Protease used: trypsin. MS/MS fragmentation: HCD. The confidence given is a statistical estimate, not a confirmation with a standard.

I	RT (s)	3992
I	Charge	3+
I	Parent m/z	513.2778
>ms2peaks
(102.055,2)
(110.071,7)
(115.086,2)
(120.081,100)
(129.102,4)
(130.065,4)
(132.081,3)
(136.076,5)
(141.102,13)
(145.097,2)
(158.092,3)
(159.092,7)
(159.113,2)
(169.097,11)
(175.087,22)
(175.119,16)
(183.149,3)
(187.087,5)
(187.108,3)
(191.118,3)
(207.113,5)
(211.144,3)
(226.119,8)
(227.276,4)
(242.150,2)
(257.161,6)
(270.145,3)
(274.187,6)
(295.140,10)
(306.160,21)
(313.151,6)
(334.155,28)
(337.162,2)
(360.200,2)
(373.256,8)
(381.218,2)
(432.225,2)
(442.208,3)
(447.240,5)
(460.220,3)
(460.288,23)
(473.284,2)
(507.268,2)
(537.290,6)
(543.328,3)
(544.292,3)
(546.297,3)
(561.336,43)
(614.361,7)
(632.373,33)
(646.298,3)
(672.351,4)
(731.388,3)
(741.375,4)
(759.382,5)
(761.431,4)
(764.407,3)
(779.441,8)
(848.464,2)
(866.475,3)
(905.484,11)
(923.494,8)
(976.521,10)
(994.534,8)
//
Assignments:
y1 175.119
y2 274.187
y3 373.256
y4 460.288
y5 561.336
y6 632.373
y7 779.441
y8 866.475
y9 923.494
y10 994.534
y11 2+ 546.297
b2 334.155
b3 447.240
b4 544.292
b6 672.351
b7 759.382
y1-NH3 158.092
y2-NH3 257.161
y5-H2O 543.328
y6-H2O 614.361
y7-H2O 761.431
y7-H2O 2+ 381.218
y8-H2O 848.464
y9-H2O 905.484
y10-H2O 976.521
y11-H2O 2+ 537.290
b7-H2O 741.375
a2 306.160
a7 731.388
precursor-H2O 3+ 507.268
internal PA-CO 141.102
internal SV-CO 159.113
internal PA 169.097
internal LP-CO 183.149
internal SV 187.108
internal LP 211.144
internal PAG 226.119
internal PAGS 313.151
internal PAGSF 460.220
immonium F 120.081
immonium W 159.092
Best candidate: FWLPAGSFATSVVR
Estimated confidence: confident, 99%
Chemical formula: C74H108N18O18
Share of listed intensity explained: 81%
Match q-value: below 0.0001